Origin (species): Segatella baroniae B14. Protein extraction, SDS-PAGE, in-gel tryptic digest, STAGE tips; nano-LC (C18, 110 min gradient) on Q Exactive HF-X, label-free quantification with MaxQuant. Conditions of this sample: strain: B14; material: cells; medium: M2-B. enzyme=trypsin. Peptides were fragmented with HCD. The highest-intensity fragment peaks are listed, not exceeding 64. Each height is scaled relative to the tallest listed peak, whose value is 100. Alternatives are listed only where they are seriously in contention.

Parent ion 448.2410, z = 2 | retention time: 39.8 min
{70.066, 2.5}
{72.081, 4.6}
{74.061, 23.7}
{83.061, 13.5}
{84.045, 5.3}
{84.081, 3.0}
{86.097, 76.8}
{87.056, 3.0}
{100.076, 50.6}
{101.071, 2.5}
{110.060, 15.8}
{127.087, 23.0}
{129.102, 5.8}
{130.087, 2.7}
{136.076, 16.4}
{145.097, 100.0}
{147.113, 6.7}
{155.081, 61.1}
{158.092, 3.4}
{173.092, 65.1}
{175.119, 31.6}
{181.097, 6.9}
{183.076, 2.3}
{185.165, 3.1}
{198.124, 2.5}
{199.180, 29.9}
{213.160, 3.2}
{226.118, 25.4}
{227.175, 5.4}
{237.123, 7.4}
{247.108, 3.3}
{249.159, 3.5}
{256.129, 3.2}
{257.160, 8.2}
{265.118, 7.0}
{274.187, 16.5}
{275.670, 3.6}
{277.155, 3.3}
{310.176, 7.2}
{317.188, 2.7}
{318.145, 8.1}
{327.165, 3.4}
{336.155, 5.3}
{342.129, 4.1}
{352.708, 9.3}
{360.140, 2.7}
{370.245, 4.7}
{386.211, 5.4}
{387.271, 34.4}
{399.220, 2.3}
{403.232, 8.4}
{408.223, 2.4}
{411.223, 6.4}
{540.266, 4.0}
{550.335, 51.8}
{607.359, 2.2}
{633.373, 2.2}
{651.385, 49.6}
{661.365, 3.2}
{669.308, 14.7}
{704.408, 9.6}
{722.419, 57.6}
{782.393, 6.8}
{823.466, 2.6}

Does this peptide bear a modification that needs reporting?
No, none.

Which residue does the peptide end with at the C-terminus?
Lysine [K].

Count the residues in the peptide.
A total of 7 residues.

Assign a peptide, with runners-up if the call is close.
LLEETYK
Probability: 99%

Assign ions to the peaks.
74.061 imm(T), 84.045 imm(E-H2O), 84.081 imm(K-NH3), 86.097 imm(L/I), 129.102 y1-H2O, 130.087 y1-NH3, 136.076 imm(Y), 147.113 y1, 199.180 a2, 227.175 b2, 310.176 y2, 411.223 y3, 540.266 y4, 669.308 y5, 782.393 y6
Likely co-fragmented peptide: ATATYIVR [z=2] - 173.092 b2, 175.119 y1, 274.187 y2, 387.271 y3, 550.335 y4, 651.385 y5, 722.419 y6, 823.466 y7